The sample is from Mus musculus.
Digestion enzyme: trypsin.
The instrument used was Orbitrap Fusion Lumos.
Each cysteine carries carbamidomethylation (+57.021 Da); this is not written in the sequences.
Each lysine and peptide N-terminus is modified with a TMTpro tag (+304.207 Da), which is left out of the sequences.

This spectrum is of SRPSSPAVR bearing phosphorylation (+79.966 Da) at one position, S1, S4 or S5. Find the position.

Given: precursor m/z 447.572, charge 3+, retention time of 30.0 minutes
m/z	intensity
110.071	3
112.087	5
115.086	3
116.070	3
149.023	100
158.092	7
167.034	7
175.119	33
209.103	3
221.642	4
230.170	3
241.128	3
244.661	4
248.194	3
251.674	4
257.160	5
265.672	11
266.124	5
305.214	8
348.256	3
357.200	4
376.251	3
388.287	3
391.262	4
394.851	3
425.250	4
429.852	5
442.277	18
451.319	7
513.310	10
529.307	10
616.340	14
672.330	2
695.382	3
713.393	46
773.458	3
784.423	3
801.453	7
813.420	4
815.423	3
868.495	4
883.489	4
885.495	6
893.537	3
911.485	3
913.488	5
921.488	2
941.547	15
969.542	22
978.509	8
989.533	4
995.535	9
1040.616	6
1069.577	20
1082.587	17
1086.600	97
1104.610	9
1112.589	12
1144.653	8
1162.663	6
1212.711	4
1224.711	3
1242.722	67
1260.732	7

Placement on S1 fits y7++ at 357.200, y6 at 616.340 and y7 at 713.393; placement on S4 does not. The observation of y5 at 529.307, y6 at 616.340 and y7 at 713.393 is consistent with S1 and inconsistent with S5. The modification lies on S1, hence S[Phospho]RPSSPAVR.

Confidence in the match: 0.99
Peaks accounted for: y1 at 175.119, y4 at 442.277, y4++ at 221.642, y5 at 529.307, y6 at 616.340, y7 at 713.393, y7++ at 357.200, y1-NH3 at 158.092, y2-NH3 at 257.160, y4-NH3 at 425.250, y7-H2O at 695.382, b2-H3PO4++ at 265.672, b5-H3PO4 at 801.453, b7-H3PO4 at 969.542, immonium R-NH3 at 112.087, cleaved tag at 305.214